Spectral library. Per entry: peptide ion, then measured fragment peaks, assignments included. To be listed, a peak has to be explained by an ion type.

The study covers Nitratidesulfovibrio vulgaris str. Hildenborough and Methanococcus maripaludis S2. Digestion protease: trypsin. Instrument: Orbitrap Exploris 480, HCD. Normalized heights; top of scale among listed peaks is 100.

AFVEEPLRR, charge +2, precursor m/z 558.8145
1. 112.087=15 immonium R-NH3
2. 120.081=49 immonium F
3. 175.120=100 y1
4. 191.119=83 a2
5. 219.114=97 b2
6. 229.119=18 internal VE
7. 271.183=56 y4²⁺
8. 318.183=27 b3
9. 326.699=11 y5-H2O²⁺
10. 335.704=61 y5²⁺
11. 358.162=9 internal VEE
12. 400.227=13 y6²⁺
13. 447.225=15 b4
14. 449.761=55 y7²⁺
15. 523.294=40 y8²⁺
16. 524.333=52 y4-NH3
17. 541.365=55 y4
18. 549.808=20 precursor-H2O²⁺
19. 576.269=9 b5
20. 653.378=34 y5-NH3
21. 670.402=21 y5
22. 782.419=74 y6-NH3
23. 799.445=41 y6
24. 881.490=47 y7-NH3
25. 898.514=27 y7
26. 914.508=9 a8
27. 942.508=47 b8
Certainty: 0.99

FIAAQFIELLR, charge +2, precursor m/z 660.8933
1. 101.071=4 immonium Q
2. 115.087=2 internal AA-CO
3. 120.081=33 immonium F
4. 143.082=3 internal AA
5. 175.120=7 y1
6. 185.129=2 internal IA
7. 200.105=3 internal AQ
8. 233.166=64 a2
9. 261.161=31 b2
10. 271.141=5 internal AAQ
11. 288.206=2 y2
12. 332.199=18 b3
13. 401.289=6 y3
14. 403.236=4 b4
15. 418.210=3 internal AAQF
16. 450.772=3 y7-H2O²⁺
17. 530.333=12 y4
18. 531.293=2 b5
19. 643.417=17 y5
20. 790.488=37 y6
21. 900.540=2 y7-H2O
22. 901.524=6 y7-NH3
23. 902.480=4 b8-H2O
24. 918.545=30 y7
25. 989.582=36 y8
26. 1043.601=4 y9-NH3
27. 1060.620=100 y9
28. 1173.704=2 y10
Certainty: 0.99